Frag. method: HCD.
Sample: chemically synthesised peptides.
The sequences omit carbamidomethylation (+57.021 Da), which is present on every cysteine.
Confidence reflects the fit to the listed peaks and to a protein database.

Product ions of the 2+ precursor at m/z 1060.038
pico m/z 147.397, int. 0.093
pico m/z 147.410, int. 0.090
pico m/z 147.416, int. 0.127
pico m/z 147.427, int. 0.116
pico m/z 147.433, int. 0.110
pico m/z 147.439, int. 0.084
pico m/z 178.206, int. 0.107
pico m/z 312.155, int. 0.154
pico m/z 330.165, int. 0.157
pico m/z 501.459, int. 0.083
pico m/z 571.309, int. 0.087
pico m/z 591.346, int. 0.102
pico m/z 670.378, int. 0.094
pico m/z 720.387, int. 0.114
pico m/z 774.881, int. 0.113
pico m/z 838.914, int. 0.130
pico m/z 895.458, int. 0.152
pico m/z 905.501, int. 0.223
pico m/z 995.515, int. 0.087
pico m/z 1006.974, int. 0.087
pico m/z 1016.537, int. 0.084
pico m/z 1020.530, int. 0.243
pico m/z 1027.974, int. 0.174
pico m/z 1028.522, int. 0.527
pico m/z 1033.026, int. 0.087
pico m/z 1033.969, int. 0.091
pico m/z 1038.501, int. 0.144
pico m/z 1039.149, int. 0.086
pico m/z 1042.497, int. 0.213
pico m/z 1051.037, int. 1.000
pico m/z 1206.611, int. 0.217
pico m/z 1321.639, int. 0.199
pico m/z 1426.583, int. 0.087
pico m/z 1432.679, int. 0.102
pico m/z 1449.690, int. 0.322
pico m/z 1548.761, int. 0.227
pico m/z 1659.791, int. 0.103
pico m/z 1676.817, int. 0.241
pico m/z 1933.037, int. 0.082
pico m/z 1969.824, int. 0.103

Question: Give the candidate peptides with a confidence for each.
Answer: ESLIQVQDWDGKETTITR (secure)

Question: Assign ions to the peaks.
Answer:
  1051.037 prec-H2O++
  1449.690 y12
  1020.530 y9
  1676.817 y14
  1548.761 y13
  905.501 y8
  1206.611 y10
  1321.639 y11
  330.165 b3
  312.155 b3-H2O
  895.458 y15++
  838.914 y14++
  720.387 y6
  774.881 y13++
  1659.791 y14-NH3
  591.346 y5
  1432.679 y12-NH3
  670.378 b6
  571.309 b5
  995.515 y17++